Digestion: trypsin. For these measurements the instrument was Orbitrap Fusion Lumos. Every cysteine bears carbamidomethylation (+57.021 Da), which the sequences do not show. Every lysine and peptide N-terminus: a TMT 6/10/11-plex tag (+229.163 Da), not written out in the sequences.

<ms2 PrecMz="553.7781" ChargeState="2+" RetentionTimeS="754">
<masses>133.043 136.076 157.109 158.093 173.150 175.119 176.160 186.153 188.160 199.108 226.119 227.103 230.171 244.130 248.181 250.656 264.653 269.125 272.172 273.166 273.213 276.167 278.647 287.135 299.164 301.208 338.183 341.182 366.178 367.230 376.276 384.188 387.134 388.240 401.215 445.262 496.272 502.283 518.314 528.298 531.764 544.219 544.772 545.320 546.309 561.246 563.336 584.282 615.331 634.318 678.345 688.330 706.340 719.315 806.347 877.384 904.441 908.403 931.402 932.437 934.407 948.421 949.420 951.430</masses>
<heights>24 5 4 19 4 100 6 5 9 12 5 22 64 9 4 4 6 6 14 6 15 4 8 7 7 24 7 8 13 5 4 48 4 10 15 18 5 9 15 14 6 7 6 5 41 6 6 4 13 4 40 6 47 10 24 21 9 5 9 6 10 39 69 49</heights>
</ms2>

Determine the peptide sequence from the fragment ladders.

The precursor has m/z 553.7781 and charge 2+, which gives a neutral mass of 1105.542 Da.

y series, read from the C-terminus, starting from water plus a proton (19.018):
y1 175.119: +156.101 = R
y3 401.215: +226.096 = a gap that fits E + P (order open)
y4 561.246: +160.031 = C(+57.02)
y6 719.315: +158.069 = a gap that fits A + S, or G + T (order open)
y7 806.347: +87.032 = S
Last y ion to MH+: 300.20 = A with the terminal +229.16

b ions read from the N-terminal end; the starting point is a proton (1.007):
b1 301.208: +300.201 = A with the terminal +229.16
b2 388.240: +87.032 = S
b3 445.262: +57.022 = G
b4 546.309: +101.047 = T
b5 706.340: +160.031 = C(+57.02)
b7 932.437: +226.097 = a gap that fits E + P (order open)
Step from the last b ion to MH+ less water: 156.10 = R

Sequence with mass gaps: ASGTC[226.097]R.

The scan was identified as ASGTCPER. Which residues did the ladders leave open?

The gap of 226.097 is PE, calculated 226.095.
Whole peptide: calculated 1105.539 Da, measured 1105.542.

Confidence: firm
Matched peaks: 133.043 -> immonium C(cam); 157.109 -> y1-H2O+; 158.093 -> y1-NH3+; 175.119 -> y1+; 199.108 -> int(PE-CO); 227.103 -> int(PE); 230.171 -> tag ion; 273.213 -> a1+; 287.135 -> y2-NH3+; 301.208 -> b1+; 384.188 -> y3-NH3+; 387.134 -> int(CPE); 388.240 -> b2+; 401.215 -> y3+; 445.262 -> b3+; 518.314 -> a4+; 528.298 -> b4-H2O+; 544.219 -> y4-NH3+; 544.772 -> p-H2O++; 546.309 -> b4+; 561.246 -> y4+; 678.345 -> a5+; 688.330 -> b5-H2O+; 706.340 -> b5+; 719.315 -> y6+; 806.347 -> y7+; 904.441 -> a7+; 932.437 -> b7+